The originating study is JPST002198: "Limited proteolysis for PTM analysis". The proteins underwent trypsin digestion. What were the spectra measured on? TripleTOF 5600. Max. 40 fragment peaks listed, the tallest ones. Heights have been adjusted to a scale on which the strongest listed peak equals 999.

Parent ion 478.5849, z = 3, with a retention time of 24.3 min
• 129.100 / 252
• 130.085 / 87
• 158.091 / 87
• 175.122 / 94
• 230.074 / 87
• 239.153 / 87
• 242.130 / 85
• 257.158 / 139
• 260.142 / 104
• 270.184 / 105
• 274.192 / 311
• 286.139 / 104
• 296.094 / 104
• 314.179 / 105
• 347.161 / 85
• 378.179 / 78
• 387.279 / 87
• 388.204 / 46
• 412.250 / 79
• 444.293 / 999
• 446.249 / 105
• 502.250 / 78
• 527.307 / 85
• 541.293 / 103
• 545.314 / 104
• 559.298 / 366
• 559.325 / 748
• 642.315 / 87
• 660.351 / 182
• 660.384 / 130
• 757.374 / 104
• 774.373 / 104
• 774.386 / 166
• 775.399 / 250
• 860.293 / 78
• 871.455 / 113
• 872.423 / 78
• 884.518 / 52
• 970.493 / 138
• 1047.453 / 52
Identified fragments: 175.122: y(1), 274.192: y(2), 387.279: y(3), 444.293: y(4), 559.325: y(5), 660.384: y(6), 775.399: y(7), 388.204: y(7)^2+, 260.142: b(2), 446.249: b(4), 545.314: b(5), 774.386: b(7), 158.091: y(1)-17, 257.158: y(2)-17, 757.374: y(7)-18, 872.423: y(8)-17, 970.493: y(9)-18, 242.130: b(2)-18, 527.307: b(5)-18, 270.184: int. GIV
Sequence: MKSVVNDTDGIVR (99%)
Chemical formula: C59H104N18O21S; Share of listed intensity explained: 63%; Observed mass: 1432.733 Da; Stretches of unproven order: M1-K2, S3-V4